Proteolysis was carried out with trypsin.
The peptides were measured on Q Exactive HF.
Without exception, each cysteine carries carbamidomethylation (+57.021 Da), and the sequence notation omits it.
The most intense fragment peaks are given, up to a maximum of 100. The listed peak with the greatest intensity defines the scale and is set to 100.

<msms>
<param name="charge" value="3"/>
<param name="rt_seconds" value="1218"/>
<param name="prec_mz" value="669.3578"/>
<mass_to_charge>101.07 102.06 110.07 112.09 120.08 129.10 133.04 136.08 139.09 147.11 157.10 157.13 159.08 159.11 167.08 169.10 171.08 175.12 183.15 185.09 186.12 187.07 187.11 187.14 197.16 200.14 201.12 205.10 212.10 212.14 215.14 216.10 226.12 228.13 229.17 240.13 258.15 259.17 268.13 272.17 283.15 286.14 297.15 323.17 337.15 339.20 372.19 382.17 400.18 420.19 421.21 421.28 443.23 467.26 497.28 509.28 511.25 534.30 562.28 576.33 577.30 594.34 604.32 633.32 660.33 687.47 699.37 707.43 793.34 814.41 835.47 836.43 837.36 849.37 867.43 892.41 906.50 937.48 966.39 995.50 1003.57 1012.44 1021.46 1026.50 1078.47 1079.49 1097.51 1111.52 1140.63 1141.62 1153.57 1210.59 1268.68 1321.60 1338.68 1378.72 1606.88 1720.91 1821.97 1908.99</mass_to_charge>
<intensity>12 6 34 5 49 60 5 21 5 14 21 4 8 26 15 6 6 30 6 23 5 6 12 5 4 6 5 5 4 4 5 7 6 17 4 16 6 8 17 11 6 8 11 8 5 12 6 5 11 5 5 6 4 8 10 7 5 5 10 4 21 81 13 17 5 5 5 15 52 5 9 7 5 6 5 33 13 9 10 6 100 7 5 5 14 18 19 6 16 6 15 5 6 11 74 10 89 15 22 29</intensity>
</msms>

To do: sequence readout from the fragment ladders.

Precursor (3+) at m/z 669.3578: neutral mass 2005.052 Da.

Starting from water plus a proton (19.018), the y series reads from the C-terminus:
y1 175.12: +156.10 = R
y2 272.17: +97.05 = P
y4 497.28: +225.11 = possibly P + Q (order not shown)
y5 594.34: +97.06 = P
y6 707.43: +113.09 = L/I
y7 835.47: +128.04 = Q
y8 906.50: +71.03 = A
y9 1003.57: +97.07 = P
y10 1140.63: +137.06 = H
y11 1268.68: +128.05 = Q
y ion 1606.88: +338.20 = unidentified residues
y ion 1720.91: +114.03 = N
y ion 1821.97: +101.06 = T
y ion 1908.99: +87.02 = S
Spacing between the final y ion and MH+: 97.07 = P

b ions in order from the N-terminus, measured from a proton (1.007):
b2 185.09: +184.08 = possibly P + S (order not shown)
b3 286.14: +101.05 = T
b4 400.18: +114.04 = N

The steps fix PSTN<338.20>QHPAQLP<225.11>PR, where a mass stands for residues that they leave open. Read L as L or I.

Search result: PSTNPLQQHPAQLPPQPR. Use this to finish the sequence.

338.20 = PLQ (calculated 338.195)
225.11 = PQ (calculated 225.111)
Total: 2005.049 Da calculated, 2005.052 Da from the precursor.

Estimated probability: 0.99
Matched peaks:
1003.57,y9
1606.88,y14
594.34,y5
110.07,imm H
175.12,y1
1908.99,y17
185.09,b2
1821.97,y16
577.30,y5-NH3
157.10,a2
268.13,b3-H2O
1140.63,y10
167.08,b2-H2O
707.43,y6
1153.57,b11-H2O
1720.91,y15
906.50,y8
604.32,int(PLQQH)
339.20,int(PLQ)
101.07,imm Q
400.18,b4
272.17,y2
297.15,int(PAQ)
497.28,y4
835.47,y7
323.17,int(PPQ)
286.14,b3
467.26,int(PLQQ)
216.10,int(TN)
258.15,a3
226.12,int(PQ)
1268.68,y11
169.10,int(PA)
372.19,a4
382.17,b4-H2O
112.09,imm R-NH3
212.10,int(NP)